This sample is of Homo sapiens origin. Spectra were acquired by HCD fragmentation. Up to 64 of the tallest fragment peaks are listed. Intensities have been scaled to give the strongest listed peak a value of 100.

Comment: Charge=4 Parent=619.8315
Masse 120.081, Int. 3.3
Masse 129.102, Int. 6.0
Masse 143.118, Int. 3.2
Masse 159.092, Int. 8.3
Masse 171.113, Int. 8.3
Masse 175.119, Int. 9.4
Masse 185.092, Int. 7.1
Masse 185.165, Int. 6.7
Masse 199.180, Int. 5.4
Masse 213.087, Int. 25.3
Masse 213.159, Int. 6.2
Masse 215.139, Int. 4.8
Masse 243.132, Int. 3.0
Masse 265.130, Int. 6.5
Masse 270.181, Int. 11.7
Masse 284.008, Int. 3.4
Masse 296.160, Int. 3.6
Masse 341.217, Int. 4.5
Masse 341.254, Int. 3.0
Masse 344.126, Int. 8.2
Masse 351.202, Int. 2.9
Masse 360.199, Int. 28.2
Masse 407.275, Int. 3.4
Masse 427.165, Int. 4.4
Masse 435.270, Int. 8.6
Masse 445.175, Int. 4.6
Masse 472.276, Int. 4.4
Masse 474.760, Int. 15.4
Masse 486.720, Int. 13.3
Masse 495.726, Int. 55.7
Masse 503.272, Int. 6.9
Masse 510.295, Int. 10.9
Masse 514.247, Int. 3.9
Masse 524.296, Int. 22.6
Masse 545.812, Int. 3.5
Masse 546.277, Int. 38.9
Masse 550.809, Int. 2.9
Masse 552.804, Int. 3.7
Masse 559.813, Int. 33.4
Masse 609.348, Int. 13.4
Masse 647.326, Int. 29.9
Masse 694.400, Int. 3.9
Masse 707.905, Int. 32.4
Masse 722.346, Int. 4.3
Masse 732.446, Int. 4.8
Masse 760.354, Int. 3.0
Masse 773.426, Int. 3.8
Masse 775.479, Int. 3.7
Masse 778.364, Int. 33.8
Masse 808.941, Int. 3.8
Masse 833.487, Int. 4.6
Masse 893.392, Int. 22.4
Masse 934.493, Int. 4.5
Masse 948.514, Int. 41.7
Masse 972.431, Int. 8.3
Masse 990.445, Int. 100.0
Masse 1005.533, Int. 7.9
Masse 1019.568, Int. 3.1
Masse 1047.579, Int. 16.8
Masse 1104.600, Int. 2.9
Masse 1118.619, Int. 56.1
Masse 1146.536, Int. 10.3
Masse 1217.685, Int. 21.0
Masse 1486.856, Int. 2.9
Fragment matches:
ion	m/z
y1 +R	175.119
y3 +GQ	360.199
y4 +W	546.277
y5 +T	647.326
y6 +M	778.364
y7 +D	893.392
y8 +P	990.445
y8(2+)	495.726
y10 +GV	1146.536
b4	435.270
b7 +PSI	732.446
b8 +T	833.487
b9 +D	948.514
b9(2+)	474.760
b10 +V	1047.579
b10(2+)	524.296
b11 +A	1118.619
b11(2+)	559.813
b12 +V	1217.685
b12(2+)	609.348
b14(2+) +IG	694.400
b15 +V	1486.856
y4-NH3(2+)	265.130
y6-H2O	760.354
y8-H2O	972.431
y8-H2O(2+)	486.720
b11-H2O(2+)	550.809
a2	199.180
a4	407.275
int VA-CO	143.118
int VA	171.113
int PS	185.092
int VI-CO	185.165
int PD	213.087
int VI	213.159
int IT	215.139
int VAV	270.181
int AVIG	341.217
int PDM	344.126
int PDMT	445.175
int PSITD	514.247
immonium W	159.092
First choice: LLAHPSITDVAVIGVPDMTWGQR (99%)
PTMs: none; Molecular formula: C111H178N30O32S; Calculated monoisotopic mass: 2475.2944 Da; Mass error: +1.0 ppm; Explained intensity: 85%; Bond coverage: 16 of 22; Protein: Malonate--CoA ligase ACSF3, mitochondrial (ACSF3, Q4G176); Residues: 493-515; Neutral mass: 2475.297 Da; Residues the ladder does not order: L1-H4, P5-I7, G21-Q22